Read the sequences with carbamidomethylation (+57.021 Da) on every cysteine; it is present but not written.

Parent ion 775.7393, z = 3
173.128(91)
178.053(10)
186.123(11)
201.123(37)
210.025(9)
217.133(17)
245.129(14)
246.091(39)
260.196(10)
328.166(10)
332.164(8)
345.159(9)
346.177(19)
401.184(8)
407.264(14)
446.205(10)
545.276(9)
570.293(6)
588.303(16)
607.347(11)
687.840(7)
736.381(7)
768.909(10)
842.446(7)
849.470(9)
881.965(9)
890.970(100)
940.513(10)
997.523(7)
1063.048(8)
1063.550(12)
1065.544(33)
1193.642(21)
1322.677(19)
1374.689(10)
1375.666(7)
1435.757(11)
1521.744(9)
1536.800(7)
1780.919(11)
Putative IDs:
  SLMNVPFTLEKSELEAEFIK [99%]
PTMs: none | Formula: C106H169N23O33S | Calculated monoisotopic mass: 2324.1974 Da | Precursor error: -0.6 ppm | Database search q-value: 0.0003 | Observed mass: 2324.196 Da
Fragment annotation: 173.128 a2, 201.123 b2, 245.129 LM internal, 246.091 MN internal, 260.196 y2, 328.166 PFT-H2O internal, 332.164 b3, 345.159 MNV internal, 346.177 PFT internal, 407.264 y3, 446.205 b4, 545.276 b5, 588.303 PFTLE internal, 607.347 y5, 736.381 y6, 768.909 y13(2+), 842.446 y14(2+), 849.470 y7, 881.965 y15-H2O(2+), 890.970 y15(2+), 940.513 y16(2+), 997.523 y17(2+), 1063.048 y18(2+), 1063.550 y18(2+) isotope, 1065.544 y9, 1193.642 y10, 1322.677 y11, 1435.757 y12, 1536.800 y13, 1780.919 y15

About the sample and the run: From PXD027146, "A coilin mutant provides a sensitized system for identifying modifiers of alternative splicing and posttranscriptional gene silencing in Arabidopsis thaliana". In terms of species, the sample is from Arabidopsis thaliana. Protease: trypsin. Tandem mass spectra were obtained on Q Exactive by means of HCD fragmentation.